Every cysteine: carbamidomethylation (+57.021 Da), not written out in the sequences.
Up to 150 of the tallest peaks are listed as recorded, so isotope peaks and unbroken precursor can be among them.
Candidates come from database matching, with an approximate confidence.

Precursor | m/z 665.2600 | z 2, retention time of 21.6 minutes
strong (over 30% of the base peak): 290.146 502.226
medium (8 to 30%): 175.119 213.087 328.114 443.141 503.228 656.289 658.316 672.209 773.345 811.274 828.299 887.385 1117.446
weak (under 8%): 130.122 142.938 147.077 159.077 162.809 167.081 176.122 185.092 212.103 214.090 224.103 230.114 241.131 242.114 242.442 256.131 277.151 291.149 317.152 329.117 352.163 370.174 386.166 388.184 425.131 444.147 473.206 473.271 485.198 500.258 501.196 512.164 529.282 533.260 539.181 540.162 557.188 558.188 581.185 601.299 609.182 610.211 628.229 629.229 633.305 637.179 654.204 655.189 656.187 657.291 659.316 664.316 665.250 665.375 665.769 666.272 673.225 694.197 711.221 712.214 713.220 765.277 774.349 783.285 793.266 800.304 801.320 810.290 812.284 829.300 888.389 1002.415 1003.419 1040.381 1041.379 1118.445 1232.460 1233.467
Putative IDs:
  PDDDNDGVPDDR	confident
PTMs: none
Elemental formula: C51H76N16O26
Theoretical neutral mass: 1328.5117 Da
Precursor mass error: -4.7 ppm
Organism: Homo sapiens
Assigned peaks:
- 175.119: y1
- 176.122: y1 iso1
- 185.092: a2
- 213.087: b2
- 214.090: b2 iso1
- 290.146: y2
- 291.149: y2 iso1
- 328.114: b3
- 329.117: b3 iso1
- 386.166: int. NDGV
- 425.131: b4-H2O
- 443.141: b4
- 444.147: b4 iso1
- 485.198: y4-NH3
- 502.226: y4
- 503.228: y4 iso1
- 540.162: b5-NH3
- 557.188: b5
- 558.188: b5 iso1
- 601.299: y5
- 654.204: b6-H2O
- 655.189: b6-NH3
- 656.187: b6-NH3 iso1
- 658.316: y6
- 659.316: y6 iso1
- 672.209: b6
- 711.221: b7-H2O
- 712.214: b7-NH3
- 713.220: b7-NH3 iso1
- 773.345: y7
- 774.349: y7 iso1
- 800.304: a8
- 810.290: b8-H2O
- 811.274: b8-NH3
- 812.284: b8-NH3 iso1
- 828.299: b8
- 829.300: b8 iso1
- 887.385: y8
- 888.389: y8 iso1
- 1002.415: y9
- 1003.419: y9 iso1
- 1040.381: b10
- 1041.379: b10 iso1
- 1117.446: y10
- 1118.445: y10 iso1
- 1232.460: y11
- 1233.467: y11 iso1

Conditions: Organism: Homo sapiens. Tandem mass spectra were obtained by HCD.